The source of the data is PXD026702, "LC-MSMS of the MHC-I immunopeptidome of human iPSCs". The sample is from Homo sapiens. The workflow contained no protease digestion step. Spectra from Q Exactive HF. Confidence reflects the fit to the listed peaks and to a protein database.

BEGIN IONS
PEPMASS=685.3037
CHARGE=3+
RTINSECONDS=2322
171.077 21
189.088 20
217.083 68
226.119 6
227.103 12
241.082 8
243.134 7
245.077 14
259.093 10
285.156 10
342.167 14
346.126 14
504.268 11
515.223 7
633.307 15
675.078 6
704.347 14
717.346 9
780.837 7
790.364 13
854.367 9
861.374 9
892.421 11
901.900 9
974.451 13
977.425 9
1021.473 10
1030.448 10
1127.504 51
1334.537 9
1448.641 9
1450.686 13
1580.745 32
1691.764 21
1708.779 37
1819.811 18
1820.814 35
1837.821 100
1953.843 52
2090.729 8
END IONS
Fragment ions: y16 1837.821; b2 217.083; y15 1708.779; y16-NH3 1820.814; y15-NH3 1691.764; a2 189.088; y16-H2O 1819.811; y5 633.307; y6 704.347; internal DE 245.077; b3 346.126; y13 1450.686; y14^2+ 790.364; y4 504.268; y8 892.421; y9 1021.473; internal EE 259.093; y13-NH3^2+ 717.346; internal EE-H2O 241.082; y2-H2O 243.134
Leading candidate: TDEEEETAKESTAEKDEL
Match confidence: 0.99
Chemical formula: C82H132N20O41
Calculated monoisotopic mass: 2052.8859 Da
Share of listed intensity explained: 60%
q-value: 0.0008
Measured neutral mass: 2052.889 Da